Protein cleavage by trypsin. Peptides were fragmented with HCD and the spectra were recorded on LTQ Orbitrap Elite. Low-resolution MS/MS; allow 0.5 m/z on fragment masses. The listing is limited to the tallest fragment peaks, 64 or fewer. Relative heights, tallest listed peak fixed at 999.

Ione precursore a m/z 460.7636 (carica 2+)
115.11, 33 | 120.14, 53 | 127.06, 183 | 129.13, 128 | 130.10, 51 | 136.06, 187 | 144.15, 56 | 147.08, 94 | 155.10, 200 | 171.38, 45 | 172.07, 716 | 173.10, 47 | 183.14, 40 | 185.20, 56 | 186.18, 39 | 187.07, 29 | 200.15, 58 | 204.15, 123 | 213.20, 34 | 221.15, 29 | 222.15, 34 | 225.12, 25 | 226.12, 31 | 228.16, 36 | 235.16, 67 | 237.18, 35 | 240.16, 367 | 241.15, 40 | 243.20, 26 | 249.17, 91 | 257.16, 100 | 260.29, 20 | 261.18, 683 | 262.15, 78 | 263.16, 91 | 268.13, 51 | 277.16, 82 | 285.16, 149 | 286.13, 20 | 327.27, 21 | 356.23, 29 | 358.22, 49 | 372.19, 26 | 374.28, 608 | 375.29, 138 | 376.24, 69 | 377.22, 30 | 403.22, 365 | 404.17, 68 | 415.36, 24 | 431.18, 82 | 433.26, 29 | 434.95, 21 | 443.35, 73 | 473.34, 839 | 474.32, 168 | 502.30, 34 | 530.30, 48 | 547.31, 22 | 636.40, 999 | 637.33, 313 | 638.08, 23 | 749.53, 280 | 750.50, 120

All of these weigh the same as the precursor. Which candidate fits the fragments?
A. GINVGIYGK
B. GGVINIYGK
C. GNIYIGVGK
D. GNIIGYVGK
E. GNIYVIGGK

GNIYVIGGK, option E. Matched b and y ions by option: 8 for A, 6 for B, 9 for C, 8 for D and 11 for E.

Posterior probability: 99%
Peaks accounted for:
mz,ion
147.08,y1
204.15,y2
261.18,y3
374.28,y4
473.34,y5
636.40,y6
749.53,y7
172.07,b2
285.16,b3
547.31,b5
129.13,y1-H2O
243.20,y3-H2O
356.23,y4-H2O
155.10,b2-NH3
268.13,b3-NH3
431.18,b4-NH3
530.30,b5-NH3
144.15,a2
257.16,a3
136.06,imm(Y)
474.32,y5 isotope
637.33,y6 isotope
750.50,y7 isotope